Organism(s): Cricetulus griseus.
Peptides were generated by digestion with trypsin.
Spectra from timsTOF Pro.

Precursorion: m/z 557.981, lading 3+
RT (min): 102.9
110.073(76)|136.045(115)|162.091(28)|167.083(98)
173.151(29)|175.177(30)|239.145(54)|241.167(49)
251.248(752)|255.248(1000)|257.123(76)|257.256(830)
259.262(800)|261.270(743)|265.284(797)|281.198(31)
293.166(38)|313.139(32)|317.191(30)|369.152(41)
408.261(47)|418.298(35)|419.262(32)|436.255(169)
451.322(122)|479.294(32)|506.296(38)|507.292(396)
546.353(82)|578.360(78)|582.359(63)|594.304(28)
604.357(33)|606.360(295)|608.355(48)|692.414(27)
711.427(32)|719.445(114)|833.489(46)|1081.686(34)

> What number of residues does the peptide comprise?
Residue count: 9.

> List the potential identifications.
(tmtpro)-MAVLNEQMK(tmtpro)
Est. probability: 0.99
Runners-up: n/a

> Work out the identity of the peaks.
451.322 y1
582.359 y2
436.255 b1
507.292 b2
606.360 b3
719.445 b4
833.489 b5
408.261 a1
479.294 a2
578.360 a3

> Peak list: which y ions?
y1 and y2.

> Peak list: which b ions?
b1, b2, b3, b4 and b5.

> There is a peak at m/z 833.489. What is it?
m/z 833.489: b5, the first 5 residues (MAVLN), charge 1+.